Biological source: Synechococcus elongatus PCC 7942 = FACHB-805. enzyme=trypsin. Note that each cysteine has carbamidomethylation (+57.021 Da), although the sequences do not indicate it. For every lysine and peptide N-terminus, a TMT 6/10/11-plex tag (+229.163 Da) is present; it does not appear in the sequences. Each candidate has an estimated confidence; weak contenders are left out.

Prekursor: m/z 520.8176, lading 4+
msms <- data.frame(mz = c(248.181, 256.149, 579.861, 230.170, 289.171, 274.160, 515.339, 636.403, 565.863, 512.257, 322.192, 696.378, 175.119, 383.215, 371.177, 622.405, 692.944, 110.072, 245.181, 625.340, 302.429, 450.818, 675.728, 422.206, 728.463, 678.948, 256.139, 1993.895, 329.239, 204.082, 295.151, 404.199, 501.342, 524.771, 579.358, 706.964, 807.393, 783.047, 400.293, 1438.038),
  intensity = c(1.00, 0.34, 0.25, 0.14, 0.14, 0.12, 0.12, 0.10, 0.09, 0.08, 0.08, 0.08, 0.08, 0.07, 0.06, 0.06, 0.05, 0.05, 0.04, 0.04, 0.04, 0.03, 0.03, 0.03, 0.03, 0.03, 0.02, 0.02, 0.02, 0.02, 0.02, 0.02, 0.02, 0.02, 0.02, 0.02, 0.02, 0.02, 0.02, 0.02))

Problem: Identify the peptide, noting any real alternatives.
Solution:
1) VLKTEEILALEAHR: 99%

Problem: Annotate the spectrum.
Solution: 175.119 y1; 383.215 y3; 512.257 y4; 625.340 y5; 696.378 y6; 329.239 b1; 400.293 b3 2+; 450.818 b4 2+; 515.339 b5 2+; 579.861 b6 2+; 636.403 b7 2+; 692.944 b8 2+; 728.463 b9 2+; 295.151 y2-NH3; 110.072 H immonium; 230.170 cleaved tag

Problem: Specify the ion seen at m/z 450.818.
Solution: Ion b4 2+ is the peak at m/z 450.818: the first 4 residues (VLKT), charge 2+.

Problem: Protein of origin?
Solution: Probable oxidoreductase (Synpcc7942_2596, Q31JZ3), residues 146 to 159.

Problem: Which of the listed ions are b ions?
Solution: b1, b3, b4, b5, b6, b7, b8 and b9.